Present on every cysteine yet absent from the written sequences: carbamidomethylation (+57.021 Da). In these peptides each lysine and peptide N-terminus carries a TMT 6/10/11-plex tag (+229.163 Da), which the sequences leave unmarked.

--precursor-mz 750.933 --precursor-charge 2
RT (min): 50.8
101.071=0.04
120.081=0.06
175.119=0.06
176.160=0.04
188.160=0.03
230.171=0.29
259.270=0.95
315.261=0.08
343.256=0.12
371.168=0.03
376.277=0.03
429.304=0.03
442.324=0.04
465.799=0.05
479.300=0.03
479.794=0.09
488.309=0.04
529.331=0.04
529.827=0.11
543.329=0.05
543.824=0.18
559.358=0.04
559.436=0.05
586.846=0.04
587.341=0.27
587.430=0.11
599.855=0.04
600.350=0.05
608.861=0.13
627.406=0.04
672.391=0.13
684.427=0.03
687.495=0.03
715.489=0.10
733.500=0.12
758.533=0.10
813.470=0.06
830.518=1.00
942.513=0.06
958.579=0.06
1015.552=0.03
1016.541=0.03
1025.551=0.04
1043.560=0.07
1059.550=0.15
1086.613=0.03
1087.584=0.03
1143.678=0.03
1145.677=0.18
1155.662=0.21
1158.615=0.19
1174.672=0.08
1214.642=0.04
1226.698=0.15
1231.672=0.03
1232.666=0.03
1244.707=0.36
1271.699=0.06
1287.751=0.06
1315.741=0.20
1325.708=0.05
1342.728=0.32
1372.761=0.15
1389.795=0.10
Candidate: LVGGAGEETIVAR 0.90
Elemental formula: C62[13C]4H114N17[15N]O21 | Calculated monoisotopic mass: 1499.8510 Da | Bonds covered: 8 of 12 | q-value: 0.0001 | Protein: Flotillin-like protein FloA (floA, P54466) | Neutral mass: 1499.851 Da | Order taken from the database: G3-A5, I10-A12
Fragment assignments: 175.119 is y1, 230.171 is tag ion, 315.261 is a1, 343.256 is b1, 442.324 is b2, 559.358 is y5, 627.406 is b5, 684.427 is b6, 813.470 is b7, 942.513 is b8, 1025.551 is b9-18, 1043.560 is b9, 1059.550 is y11, 1158.615 is y12

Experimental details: Biological source: Bacillus subtilis PY79. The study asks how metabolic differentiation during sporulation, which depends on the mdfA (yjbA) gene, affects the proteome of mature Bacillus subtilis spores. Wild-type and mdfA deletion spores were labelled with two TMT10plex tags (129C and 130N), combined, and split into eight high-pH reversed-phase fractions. Recorded for this sample: strain: PY79; material: mature spores; extract: high pH reversed-phase peptide fraction; fraction: 3. The peptides result from digestion with trypsin. Recorded on Orbitrap Fusion.